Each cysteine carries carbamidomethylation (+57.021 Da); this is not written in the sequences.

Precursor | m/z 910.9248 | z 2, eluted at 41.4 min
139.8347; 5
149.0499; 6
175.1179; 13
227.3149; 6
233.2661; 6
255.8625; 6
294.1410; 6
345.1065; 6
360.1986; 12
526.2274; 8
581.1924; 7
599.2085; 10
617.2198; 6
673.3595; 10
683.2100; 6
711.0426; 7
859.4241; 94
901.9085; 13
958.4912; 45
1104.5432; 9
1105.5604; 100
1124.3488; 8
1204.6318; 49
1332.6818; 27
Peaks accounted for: y1 +R at 175.1179, y3 +AN at 360.1986, y6 +EAI at 673.3595, y8 +GE at 859.4241, y9 +V at 958.4912, y10 +F at 1105.5604, y11 +V at 1204.6318, y13 +GA at 1332.6818, b4 at 345.1065, b8 at 617.2198, b8-H2O at 599.2085, p-H2O++ at 901.9085
Suggested sequence: GDGDGSGAVFVGEEAIANR
Conf.: 99%
Modified residues: none
Calculated mass: 1819.8337 Da
Intensity explained: 83%
Backbone bonds with an ion: 9 of 18
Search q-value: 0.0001
From protein: Actin like protein ALP1 (TGGT1_219280, A0A125YSC0)
Residues: 70-88
Species: Toxoplasma gondii

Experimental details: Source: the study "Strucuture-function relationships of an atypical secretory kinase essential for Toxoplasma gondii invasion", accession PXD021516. The sample originates from Toxoplasma gondii GT1. Proteins were subjected to digestion with trypsin. The measurements were made on Q Exactive Plus.